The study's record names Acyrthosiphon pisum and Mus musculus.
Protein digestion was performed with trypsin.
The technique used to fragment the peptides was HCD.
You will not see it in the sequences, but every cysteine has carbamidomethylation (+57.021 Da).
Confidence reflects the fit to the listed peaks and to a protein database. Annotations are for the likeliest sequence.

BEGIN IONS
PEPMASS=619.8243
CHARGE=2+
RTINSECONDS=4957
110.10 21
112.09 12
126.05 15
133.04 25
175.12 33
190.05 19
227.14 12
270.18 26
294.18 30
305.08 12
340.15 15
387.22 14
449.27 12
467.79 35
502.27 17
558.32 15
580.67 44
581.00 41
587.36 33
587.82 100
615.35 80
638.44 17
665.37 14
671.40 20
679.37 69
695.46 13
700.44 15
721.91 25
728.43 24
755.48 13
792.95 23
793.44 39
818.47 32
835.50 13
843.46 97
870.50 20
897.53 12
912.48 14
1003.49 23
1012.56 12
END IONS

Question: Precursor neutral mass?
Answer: The value is 1237.634 Da, the product of (m/z − 1.00728) and 2.

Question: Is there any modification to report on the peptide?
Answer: Yes, report acetylation on the N-terminus and oxidation on M1.

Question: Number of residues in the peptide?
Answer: A total of 9 residues.

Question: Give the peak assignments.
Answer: 175.12 -> y1 | 835.50 -> y6 | 467.79 -> y7^2 | 190.05 -> b1 | 305.08 -> b2 | 558.32 -> y4-NH3 | 671.40 -> y5-NH3 | 818.47 -> y6-NH3 | 340.15 -> b3-CH4SO | 587.82 -> parent-CH4SO^2 | 112.09 -> imm. R-NH3

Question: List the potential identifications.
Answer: [Acetyl]-M[Oxidation]DVFLMIRR
Probability correct: 0.99
Could also be: none close

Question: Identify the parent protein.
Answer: Elongin-B (Elob, P62869, Mus musculus), residues 1 to 9.

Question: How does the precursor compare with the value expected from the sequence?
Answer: The error is +2.3 ppm, given a calculated m/z of 619.8228.

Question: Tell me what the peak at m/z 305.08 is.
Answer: Assignment for m/z 305.08: b2, i.e. the first 2 residues (MD), charge 1+.

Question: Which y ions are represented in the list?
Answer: y1, y6 and y7.